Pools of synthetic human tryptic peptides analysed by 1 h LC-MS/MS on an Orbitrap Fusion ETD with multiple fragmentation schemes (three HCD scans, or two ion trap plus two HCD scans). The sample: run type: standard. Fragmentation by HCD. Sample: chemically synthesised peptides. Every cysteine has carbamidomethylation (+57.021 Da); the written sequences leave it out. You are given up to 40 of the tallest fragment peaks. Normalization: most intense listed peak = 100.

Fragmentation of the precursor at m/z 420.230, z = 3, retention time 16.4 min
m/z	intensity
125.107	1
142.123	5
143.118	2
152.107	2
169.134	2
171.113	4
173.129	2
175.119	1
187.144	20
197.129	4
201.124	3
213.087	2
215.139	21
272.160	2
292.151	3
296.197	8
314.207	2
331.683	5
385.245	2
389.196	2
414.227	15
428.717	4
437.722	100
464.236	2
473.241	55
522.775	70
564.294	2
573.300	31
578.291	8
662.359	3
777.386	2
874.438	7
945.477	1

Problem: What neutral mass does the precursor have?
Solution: 1257.668 Da, which is the difference m/z − 1.00728 multiplied by 3.

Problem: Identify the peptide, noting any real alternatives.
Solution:
1. LTVAPDGSQSKR, high

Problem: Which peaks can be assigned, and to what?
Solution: 143.118 internal-VA-CO, 171.113 internal-VA, 173.129 internal-TV-CO, 175.119 y1, 187.144 a2, 197.129 b2-H2O, 201.124 internal-TV, 213.087 internal-PD, 215.139 b2, 272.160 internal-TVA, 296.197 b3-H2O, 314.207 b3, 331.683 y6++, 385.245 b4, 389.196 y7++, 414.227 prec-H2O+++, 428.717 y8-H2O++, 437.722 y8++, 464.236 y9-H2O++, 473.241 y9++, 522.775 y10++, 564.294 y11-H2O++, 573.300 y11++, 662.359 y6, 777.386 y7, 874.438 y8, 945.477 y9